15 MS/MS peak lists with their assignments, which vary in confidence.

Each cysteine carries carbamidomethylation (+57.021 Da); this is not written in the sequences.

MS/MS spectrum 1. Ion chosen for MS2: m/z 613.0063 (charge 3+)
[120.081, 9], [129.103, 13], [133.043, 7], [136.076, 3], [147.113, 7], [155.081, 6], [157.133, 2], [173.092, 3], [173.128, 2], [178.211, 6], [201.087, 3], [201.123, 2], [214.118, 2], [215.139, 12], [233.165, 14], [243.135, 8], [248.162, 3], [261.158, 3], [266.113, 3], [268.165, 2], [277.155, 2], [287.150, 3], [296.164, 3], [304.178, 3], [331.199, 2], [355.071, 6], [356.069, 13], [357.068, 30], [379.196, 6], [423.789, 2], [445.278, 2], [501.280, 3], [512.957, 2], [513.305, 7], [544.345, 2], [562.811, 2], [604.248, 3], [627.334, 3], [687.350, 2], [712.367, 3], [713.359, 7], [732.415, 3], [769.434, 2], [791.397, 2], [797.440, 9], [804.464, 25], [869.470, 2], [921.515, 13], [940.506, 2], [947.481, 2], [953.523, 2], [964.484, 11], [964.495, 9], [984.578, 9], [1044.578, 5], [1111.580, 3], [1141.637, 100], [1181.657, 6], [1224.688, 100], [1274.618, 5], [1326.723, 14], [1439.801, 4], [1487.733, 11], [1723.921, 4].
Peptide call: IEGPLGQPPFERPSIAK picked at isotope +1
Probability: 90%
Fragment ions:
147.113: y1
1044.578: y9
1141.637: y10
1326.723: y12
1439.801: y13
512.957: y14^3
797.440: y15^2
243.135: b2
129.103: y1-18
201.123: y2-17
562.811: y10-17^2
379.196: b4-18
215.139: a2
268.165: GPL internal
120.081: immonium F

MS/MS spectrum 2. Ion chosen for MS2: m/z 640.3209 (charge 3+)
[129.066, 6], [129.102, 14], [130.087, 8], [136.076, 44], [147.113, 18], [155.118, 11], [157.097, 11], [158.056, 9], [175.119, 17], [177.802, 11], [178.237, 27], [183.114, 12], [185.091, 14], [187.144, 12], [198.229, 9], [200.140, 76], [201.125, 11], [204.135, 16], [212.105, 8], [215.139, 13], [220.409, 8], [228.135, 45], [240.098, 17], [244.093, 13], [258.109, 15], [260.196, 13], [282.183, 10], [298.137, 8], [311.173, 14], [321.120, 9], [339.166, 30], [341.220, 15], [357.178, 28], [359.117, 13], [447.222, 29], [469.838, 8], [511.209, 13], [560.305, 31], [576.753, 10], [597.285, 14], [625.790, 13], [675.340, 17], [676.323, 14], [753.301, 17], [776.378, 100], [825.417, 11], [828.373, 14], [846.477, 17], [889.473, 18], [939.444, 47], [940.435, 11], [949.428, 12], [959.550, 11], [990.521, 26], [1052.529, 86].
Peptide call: EQVLDGADVTITDLGADGK picked at isotope +2
Probability: 99%
Fragment ions:
147.113: y1
204.135: y2
447.222: y5
560.305: y6
675.340: y7
776.378: y8
889.473: y9
990.521: y10
258.109: b2
357.178: b3
828.373: b8
129.102: y1-18
130.087: y1-17
240.098: b2-18
339.166: b3-18
244.093: DGA internal
341.220: QVL internal

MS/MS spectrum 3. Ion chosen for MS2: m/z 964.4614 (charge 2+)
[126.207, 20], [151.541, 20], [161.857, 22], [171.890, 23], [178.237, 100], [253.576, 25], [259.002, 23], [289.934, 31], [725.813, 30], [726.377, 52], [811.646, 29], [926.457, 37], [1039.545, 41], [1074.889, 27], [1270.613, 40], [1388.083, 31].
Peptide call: ALDDELCALAEPVEEPR picked at isotope +1
Probability: 90%
Fragment ions:
726.377: y6
926.457: y8
1039.545: y9
1270.613: y11

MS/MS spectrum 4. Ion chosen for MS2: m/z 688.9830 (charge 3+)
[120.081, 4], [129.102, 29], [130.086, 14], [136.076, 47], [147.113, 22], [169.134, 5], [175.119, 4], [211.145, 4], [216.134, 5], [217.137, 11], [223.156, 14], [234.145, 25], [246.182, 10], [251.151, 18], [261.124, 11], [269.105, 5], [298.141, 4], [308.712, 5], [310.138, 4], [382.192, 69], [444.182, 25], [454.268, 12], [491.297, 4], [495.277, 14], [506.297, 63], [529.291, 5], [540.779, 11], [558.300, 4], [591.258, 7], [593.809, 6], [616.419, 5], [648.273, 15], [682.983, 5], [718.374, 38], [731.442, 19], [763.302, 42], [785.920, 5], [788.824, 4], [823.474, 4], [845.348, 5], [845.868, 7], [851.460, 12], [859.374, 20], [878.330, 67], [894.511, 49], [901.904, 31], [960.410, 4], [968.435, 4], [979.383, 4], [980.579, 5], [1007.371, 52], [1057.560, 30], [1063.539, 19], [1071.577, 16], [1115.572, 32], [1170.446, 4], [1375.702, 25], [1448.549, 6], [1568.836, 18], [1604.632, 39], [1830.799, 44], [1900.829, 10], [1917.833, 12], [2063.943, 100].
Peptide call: RGDDFGDDEYYDRLLSK picked at isotope +1
Probability: 99%
Fragment ions:
147.113: y1
234.145: y2
616.419: y5
308.712: y5^2
731.442: y6
894.511: y7
1057.560: y8
529.291: y8^2
593.809: y9^2
444.182: b4
591.258: b5
648.273: b6
763.302: b7
878.330: b8
1007.371: b9
1170.446: b10
1448.549: b12
1604.632: b13
859.374: b14^2
1830.799: b15
1917.833: b16
129.102: y1-18
130.086: y1-17
216.134: y2-18
1900.829: b16-17
979.383: a9
682.983: precursor-17^3
2063.943: precursor
120.081: immonium F
136.076: immonium Y

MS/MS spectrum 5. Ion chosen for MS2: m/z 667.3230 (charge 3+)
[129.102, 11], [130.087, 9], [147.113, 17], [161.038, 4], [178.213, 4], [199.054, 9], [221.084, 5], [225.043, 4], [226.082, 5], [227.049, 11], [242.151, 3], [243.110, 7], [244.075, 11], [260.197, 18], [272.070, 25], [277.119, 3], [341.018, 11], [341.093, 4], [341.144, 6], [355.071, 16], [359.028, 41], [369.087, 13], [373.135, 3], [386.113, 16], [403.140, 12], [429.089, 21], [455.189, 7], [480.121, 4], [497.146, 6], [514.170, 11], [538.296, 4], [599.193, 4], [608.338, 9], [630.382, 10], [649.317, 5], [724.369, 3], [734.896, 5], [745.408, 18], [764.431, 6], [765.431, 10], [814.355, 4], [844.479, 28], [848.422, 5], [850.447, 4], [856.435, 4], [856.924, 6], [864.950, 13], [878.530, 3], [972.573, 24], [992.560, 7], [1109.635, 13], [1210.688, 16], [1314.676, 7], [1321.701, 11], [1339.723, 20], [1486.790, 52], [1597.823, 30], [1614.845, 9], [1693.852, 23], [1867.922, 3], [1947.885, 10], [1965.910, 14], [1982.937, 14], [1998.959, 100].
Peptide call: CQ[-17.0265]NQFETHKVDEQILK
Probability: 40%
Lower-ranked matches: CQN[-17.0265]QFETHKVDEQILK (30%)
Localization is not certain.
Fragment ions, assuming the first:
147.113: y1
260.197: y2
630.382: y5
745.408: y6
844.479: y7
972.573: y8
1109.635: y9
1210.688: y10
1339.723: y11
1486.790: y12
1614.845: y13
864.950: y14^2
272.070: b2
386.113: b3
514.170: b4
129.102: y1-18
130.087: y1-17
1321.701: y11-18
734.896: y12-18^2
1597.823: y13-17
856.435: y14-17^2
369.087: b3-17
497.146: b4-17
244.075: a2
226.082: Q[-17.0265]N internal
242.151: QI internal
243.110: NQ internal
277.119: FE internal
373.135: DEQ internal

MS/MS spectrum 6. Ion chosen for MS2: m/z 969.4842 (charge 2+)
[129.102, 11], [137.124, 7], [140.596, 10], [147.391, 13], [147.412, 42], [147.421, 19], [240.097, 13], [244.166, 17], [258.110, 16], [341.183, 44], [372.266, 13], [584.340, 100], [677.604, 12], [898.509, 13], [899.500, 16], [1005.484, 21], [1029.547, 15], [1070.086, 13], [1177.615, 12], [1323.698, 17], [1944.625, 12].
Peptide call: VEQEQFFMSQVPDKPK picked at isotope +1
Probability: 90%
Fragment ions:
244.166: y2
372.266: y3
584.340: y5
898.509: y8
1029.547: y9
1323.698: y11
129.102: y1-18
258.110: EQ internal
341.183: PDK internal

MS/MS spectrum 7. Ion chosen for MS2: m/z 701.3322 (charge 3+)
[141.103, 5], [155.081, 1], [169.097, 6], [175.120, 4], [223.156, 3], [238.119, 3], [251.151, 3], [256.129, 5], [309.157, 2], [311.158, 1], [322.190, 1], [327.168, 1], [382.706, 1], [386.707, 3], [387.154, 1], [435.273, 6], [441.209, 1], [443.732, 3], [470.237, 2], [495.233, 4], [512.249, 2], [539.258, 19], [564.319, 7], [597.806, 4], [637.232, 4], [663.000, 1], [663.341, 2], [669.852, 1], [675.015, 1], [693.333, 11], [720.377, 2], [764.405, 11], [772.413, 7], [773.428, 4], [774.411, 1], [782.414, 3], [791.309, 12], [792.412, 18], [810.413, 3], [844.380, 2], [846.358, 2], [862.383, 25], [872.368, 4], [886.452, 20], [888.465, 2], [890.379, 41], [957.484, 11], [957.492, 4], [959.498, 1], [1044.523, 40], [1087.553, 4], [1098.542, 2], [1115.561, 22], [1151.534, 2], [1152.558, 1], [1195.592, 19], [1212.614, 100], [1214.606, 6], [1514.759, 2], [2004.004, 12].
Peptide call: TPRDS[+79.9663]PGVPASANAHELFR
Probability: 98%
Fragment ions:
175.120: y1
322.190: y2
435.273: y3
564.319: y4
772.413: y6
386.707: y6^2
886.452: y7
443.732: y7^2
957.492: y8
1044.523: y9
1115.561: y10
1212.614: y11
470.237: b4
637.232: b5
791.309: b7
890.379: b8
1098.542: y10-17
1195.592: y11-17
597.806: y11-18^2
539.258: b5-98
693.333: b7-98
387.154: b7-18^2
872.368: b8-18
862.383: a8
141.103: PA-28 internal
155.081: PG internal
169.097: PA internal
238.119: PAS-18 internal
256.129: PAS internal
327.168: PASA internal
441.209: PASAN internal
512.249: PASANA internal

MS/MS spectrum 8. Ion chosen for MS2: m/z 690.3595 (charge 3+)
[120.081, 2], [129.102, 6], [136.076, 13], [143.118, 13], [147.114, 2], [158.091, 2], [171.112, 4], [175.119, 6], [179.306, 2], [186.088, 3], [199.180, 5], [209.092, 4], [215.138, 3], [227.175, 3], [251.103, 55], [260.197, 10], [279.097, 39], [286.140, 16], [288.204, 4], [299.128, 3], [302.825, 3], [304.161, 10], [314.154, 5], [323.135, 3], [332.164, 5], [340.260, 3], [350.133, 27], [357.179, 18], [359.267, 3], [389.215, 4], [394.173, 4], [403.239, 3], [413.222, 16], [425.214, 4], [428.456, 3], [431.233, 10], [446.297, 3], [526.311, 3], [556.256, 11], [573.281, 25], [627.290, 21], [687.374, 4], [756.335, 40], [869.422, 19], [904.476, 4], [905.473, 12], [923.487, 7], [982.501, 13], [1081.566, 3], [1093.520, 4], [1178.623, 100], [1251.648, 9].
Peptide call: DYAIANNKPVLIEAMSYR picked at isotope +1
Probability: 98%
Fragment ions:
175.119: y1
425.214: y3
556.256: y4
627.290: y5
314.154: y5^2
756.335: y6
869.422: y7
982.501: y8
1081.566: y9
1178.623: y10
279.097: b2
350.133: b3
158.091: y1-17
251.103: a2
186.088: AN internal
199.180: LI-28 internal
227.175: LI internal
136.076: immonium Y

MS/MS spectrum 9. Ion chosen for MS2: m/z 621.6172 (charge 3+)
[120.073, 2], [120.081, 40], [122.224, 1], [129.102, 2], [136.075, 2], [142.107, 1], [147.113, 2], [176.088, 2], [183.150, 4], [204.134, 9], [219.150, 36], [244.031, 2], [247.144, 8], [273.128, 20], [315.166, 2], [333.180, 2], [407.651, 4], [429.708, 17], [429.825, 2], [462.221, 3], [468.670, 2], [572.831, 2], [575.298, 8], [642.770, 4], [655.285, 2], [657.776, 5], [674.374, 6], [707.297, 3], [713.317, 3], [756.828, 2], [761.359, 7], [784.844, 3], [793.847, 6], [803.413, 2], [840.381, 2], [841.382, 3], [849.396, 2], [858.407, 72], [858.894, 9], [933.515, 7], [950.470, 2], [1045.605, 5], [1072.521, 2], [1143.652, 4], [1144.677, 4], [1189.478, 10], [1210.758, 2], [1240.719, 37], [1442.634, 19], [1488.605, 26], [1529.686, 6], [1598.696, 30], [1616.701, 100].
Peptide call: FVSSPEEVFEVIEEGK, carrying a calcium ion in place of two protons (+37.947 Da) at an undetermined site
Probability: 90%
Fragment ions:
147.113: y1
204.134: y2
333.180: y3
462.221: y4
575.298: y5
674.374: y6
803.413: y7
950.470: y8
1442.634: y12
1529.686: y13
1616.701: y14
247.144: b2
1189.478: b10
129.102: y1-18
315.166: y3-18
713.317: y12-17^2
756.828: y13-17^2
1598.696: y14-18
849.396: y15-18^2
219.150: a2
120.081: immonium F

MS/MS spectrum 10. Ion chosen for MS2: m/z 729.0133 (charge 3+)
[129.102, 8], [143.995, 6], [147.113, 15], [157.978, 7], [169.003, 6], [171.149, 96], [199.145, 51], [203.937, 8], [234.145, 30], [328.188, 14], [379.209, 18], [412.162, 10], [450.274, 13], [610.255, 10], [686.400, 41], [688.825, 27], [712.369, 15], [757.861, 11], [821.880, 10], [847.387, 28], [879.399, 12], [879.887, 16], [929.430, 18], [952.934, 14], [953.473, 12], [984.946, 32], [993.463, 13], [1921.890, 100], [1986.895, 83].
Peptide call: VVEVDEHPRPDTNSDM[+15.9949]LSK picked at isotope +1
Probability: 75%
Lower-ranked matches: VVEVDEHP[+15.9949]RPDTNSDMLSK picked at isotope +1 (5%); VVEVDEHPRP[+15.9949]DTNSDMLSK picked at isotope +1 (5%)
Localization is not certain.
Fragment ions, assuming the first:
147.113: y1
234.145: y2
688.825: y12^2
821.880: y14^2
879.399: y15^2
199.145: b2
328.188: b3
129.102: y1-18
1921.890: y17-64
984.946: y17-17^2
171.149: a2

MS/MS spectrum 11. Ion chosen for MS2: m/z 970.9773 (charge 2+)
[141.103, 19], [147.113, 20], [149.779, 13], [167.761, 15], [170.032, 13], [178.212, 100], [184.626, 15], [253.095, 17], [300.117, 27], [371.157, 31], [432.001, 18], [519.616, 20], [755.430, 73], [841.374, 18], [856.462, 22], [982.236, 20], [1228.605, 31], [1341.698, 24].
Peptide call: APSDVELEDQTPSPVDLK picked at isotope +1
Probability: 90%
Fragment ions:
147.113: y1
755.430: y7
1228.605: y11
1341.698: y12
371.157: b4
141.103: a2
300.117: PSD internal

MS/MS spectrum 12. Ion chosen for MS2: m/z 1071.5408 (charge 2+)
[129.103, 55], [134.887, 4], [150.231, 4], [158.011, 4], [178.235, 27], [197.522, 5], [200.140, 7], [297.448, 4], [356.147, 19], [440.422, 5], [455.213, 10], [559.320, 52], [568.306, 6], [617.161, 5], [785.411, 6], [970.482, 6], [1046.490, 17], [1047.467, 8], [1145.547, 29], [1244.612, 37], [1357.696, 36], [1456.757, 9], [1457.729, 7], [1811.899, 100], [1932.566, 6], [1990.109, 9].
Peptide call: MAKPEEVLVVENEN[+0.9840]GEVVR
Probability: 90%
Fragment ions:
559.320: y5
1145.547: y10
1244.612: y11
1357.696: y12
1456.757: y13
1811.899: y16
200.140: AK internal
356.147: PEE internal
455.213: PEEV internal

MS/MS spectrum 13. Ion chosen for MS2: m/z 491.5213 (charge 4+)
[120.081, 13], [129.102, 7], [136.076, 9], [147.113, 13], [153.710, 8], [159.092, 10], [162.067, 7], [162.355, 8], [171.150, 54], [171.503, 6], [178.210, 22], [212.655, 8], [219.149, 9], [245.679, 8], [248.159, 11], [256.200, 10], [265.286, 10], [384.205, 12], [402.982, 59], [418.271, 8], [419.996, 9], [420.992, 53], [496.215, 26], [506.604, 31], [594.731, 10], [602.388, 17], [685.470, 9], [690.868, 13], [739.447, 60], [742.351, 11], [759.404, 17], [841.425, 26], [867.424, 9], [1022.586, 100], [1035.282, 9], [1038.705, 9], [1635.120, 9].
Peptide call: VVFVHGSVDPWHALGITK picked at isotope +1
Probability: 90%
Fragment ions:
147.113: y1
248.159: y2
418.271: y4
602.388: y6
739.447: y7
1022.586: y9
690.868: y13^2
759.404: y14^2
506.604: y14^3
129.102: y1-18
171.150: a2
384.205: FVH internal
120.081: immonium F
159.092: immonium W

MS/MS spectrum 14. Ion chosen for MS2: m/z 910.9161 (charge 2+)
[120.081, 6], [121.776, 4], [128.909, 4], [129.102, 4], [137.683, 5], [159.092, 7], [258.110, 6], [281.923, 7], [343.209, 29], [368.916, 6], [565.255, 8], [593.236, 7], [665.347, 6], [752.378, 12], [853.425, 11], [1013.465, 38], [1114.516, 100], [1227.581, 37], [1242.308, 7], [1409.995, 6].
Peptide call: DSFGWLTCTSGGAHPAR picked at isotope +1
Probability: 90%
Fragment ions:
343.209: y3
665.347: y7
752.378: y8
853.425: y9
1013.465: y10
1114.516: y11
1227.581: y12
593.236: b5
120.081: immonium F
159.092: immonium W

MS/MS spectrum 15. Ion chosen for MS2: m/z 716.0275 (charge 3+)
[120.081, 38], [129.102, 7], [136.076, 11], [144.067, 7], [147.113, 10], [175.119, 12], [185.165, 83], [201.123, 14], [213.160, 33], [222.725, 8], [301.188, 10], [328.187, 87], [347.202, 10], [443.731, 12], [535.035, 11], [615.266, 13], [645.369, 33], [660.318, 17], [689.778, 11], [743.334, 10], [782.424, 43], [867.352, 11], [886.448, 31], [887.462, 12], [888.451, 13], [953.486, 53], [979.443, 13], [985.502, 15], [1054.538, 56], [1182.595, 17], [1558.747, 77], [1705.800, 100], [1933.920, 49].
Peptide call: LVDLFGW[+31.9898]TQTGNHGQITAR
Probability: 85%
Fragment ions:
175.119: y1
347.202: y3
782.424: y7
953.486: y9
1054.538: y10
1182.595: y11
1705.800: y15
1933.920: y17
213.160: b2
328.187: b3
645.369: b6
1558.747: b14
185.165: a2
120.081: immonium F

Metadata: Organisms in this study: Spodoptera frugiperda and Trichoplusia ni. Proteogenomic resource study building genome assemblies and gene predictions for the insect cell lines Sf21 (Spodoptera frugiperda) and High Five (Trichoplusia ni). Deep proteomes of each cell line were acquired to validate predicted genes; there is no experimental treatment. Digest: trypsin. Where isotope peaks gave a fragment's charge, it was converted to its singly charged m/z.